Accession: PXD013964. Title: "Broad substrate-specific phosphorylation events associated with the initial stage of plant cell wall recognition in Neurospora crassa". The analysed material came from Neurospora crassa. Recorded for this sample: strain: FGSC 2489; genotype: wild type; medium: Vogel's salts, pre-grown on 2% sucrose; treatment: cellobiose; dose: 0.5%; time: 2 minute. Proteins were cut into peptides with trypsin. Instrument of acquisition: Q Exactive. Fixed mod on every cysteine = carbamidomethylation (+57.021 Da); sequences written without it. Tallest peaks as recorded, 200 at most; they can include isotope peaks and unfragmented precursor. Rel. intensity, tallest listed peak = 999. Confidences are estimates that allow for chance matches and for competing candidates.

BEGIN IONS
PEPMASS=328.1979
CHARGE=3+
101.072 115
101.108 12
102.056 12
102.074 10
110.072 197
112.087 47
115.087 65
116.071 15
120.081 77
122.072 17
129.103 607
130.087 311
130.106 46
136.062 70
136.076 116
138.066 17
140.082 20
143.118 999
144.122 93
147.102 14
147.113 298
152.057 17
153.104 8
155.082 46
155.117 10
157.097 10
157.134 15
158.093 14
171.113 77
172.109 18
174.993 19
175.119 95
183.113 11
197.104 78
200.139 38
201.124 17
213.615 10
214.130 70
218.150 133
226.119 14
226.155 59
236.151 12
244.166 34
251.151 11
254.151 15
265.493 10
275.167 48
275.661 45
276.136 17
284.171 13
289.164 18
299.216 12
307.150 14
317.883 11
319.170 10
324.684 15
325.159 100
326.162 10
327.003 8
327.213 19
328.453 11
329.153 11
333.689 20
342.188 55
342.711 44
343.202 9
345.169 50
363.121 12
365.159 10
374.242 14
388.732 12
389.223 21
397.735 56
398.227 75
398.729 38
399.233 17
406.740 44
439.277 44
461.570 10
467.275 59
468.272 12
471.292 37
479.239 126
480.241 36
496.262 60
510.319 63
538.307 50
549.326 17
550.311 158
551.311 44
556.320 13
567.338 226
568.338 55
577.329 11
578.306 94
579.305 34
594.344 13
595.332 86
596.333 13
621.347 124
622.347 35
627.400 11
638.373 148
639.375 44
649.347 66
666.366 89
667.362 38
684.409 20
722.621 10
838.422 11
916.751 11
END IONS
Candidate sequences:
* GIQGRPGVAK [0.99]
Chemical formula: C42H75N15O12 | Monoisotopic mass: 981.5720 Da | Precursor mass error: -0.1 ppm | Source protein: rRNA maturation protein (NCU07393, Q7S1M1) | Residues: 85-94 | Neutral mass: 981.572 Da | Order not fixed by the main ion series: G1-I2
Fragment ions:
* 147.113 = y1
* 218.150 = y2
* 374.242 = y4
* 471.292 = y5
* 236.151 = y5^2
* 627.400 = y6
* 684.409 = y7
* 342.711 = y7^2
* 406.740 = y8^2
* 171.113 = b2
* 666.366 = b7
* 333.689 = b7^2
* 129.103 = y1-H2O
* 130.087 = y1-NH3
* 200.139 = y2-H2O
* 201.124 = y2-NH3
* 398.227 = y8-NH3^2
* 153.104 = b2-H2O
* 649.347 = b7-NH3
* 324.684 = b7-H2O^2
* 143.118 = a2
* 638.373 = a7
* 254.151 = int PGV
* 342.188 = int QGR
* 101.072 = Q immonium
* 101.108 = K immonium
* 112.087 = R-NH3 immonium
* 102.074 = Q immonium M+1
* 130.106 = y1-H2O M+1
* 144.122 = a2 M+1
* 398.729 = y8-NH3^2 M+1
* 399.233 = y8-NH3^2 M+2
* 639.375 = a7 M+1